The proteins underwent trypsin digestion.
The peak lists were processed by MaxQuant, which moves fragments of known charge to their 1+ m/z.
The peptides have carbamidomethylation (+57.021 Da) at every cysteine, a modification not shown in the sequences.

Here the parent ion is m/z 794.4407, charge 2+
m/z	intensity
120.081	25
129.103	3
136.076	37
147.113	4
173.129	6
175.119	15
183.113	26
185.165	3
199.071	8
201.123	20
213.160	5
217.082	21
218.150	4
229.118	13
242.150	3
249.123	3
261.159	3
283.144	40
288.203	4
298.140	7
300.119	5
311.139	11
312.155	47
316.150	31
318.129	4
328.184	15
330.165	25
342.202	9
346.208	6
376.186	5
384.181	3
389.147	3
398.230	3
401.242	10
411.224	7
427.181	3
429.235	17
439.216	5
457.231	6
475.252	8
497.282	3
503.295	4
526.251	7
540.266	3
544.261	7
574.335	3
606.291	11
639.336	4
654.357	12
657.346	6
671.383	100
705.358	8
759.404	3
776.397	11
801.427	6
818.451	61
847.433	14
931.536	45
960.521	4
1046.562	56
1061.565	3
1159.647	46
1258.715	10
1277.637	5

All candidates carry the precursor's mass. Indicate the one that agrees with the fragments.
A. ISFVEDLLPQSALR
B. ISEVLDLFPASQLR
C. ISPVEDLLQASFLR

The answer is B, ISEVLDLFPASQLR. The counts of b and y ions that match are 5 for A, 14 for B and 3 for C.

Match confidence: 0.99
What each peak is: [(175.12, "y1"), (288.20, "y2"), (503.30, "y4"), (574.34, "y5"), (671.38, "y6"), (818.45, "y7"), (931.54, "y8"), (1046.56, "y9"), (1159.65, "y10"), (1258.72, "y11"), (201.12, "b2"), (330.17, "b3"), (429.24, "b4"), (657.35, "b6"), (654.36, "y6-NH3"), (801.43, "y7-NH3"), (183.11, "b2-H2O"), (312.16, "b3-H2O"), (411.22, "b4-H2O"), (639.34, "b6-H2O"), (173.13, "a2"), (401.24, "a4"), (185.17, "int VL-CO"), (199.07, "int SE-H2O"), (213.16, "int VL"), (217.08, "int SE"), (229.12, "int EV"), (242.15, "int QL"), (261.16, "int LF"), (298.14, "int SEV-H2O"), (316.15, "int SEV"), (328.18, "int VLD"), (342.20, "int EVL"), (376.19, "int DLF"), (457.23, "int EVLD"), (120.08, "Imm-F")]